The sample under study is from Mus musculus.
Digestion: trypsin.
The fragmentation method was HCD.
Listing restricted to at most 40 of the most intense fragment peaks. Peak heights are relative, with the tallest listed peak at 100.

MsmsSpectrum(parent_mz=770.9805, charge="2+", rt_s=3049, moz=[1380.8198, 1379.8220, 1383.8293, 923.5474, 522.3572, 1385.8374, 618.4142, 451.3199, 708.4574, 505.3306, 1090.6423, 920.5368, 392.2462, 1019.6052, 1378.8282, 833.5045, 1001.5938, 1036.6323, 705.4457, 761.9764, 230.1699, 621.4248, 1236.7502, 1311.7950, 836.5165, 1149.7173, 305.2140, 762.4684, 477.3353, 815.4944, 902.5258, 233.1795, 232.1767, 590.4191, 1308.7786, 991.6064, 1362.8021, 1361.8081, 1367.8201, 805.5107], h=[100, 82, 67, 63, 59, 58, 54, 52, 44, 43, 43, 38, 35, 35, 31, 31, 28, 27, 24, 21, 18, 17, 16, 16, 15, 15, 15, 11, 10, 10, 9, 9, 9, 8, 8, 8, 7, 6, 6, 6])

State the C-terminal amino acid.
Lysine (K).

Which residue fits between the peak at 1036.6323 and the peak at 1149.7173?
A gap of 113.0850 fits leucine or isoleucine (L/I), residue mass 113.0841.

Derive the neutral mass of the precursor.
1539.946 Da, calculated as (m/z − 1.00728) × 2.

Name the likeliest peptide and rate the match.
1) (tmtpro)-SLLSQSVAK(tmtpro), firm

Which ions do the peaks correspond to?
| m/z | ion |
|---|---|
| 923.55 | y6+ |
| 522.36 | y2+ |
| 618.41 | b3+ |
| 451.32 | y1+ |
| 708.46 | y4+ |
| 505.33 | b2+ |
| 1090.64 | b8+ |
| 920.54 | b6+ |
| 392.25 | b1+ |
| 1019.61 | b7+ |
| 833.50 | b5+ |
| 1001.59 | b7-H2O+ |
| 1036.63 | y7+ |
| 705.45 | b4+ |
| 761.98 | prec-H2O++ |
| 621.42 | y3+ |
| 836.52 | y5+ |
| 1149.72 | y8+ |
| 305.21 | tag ion |
| 762.47 | prec-NH3++ |
| 477.34 | a2+ |
| 815.49 | b5-H2O+ |
| 902.53 | b6-H2O+ |
| 590.42 | a3+ |
| 991.61 | a7+ |
| 805.51 | a5+ |

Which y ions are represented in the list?
y1, y2, y3, y4, y5, y6, y7 and y8.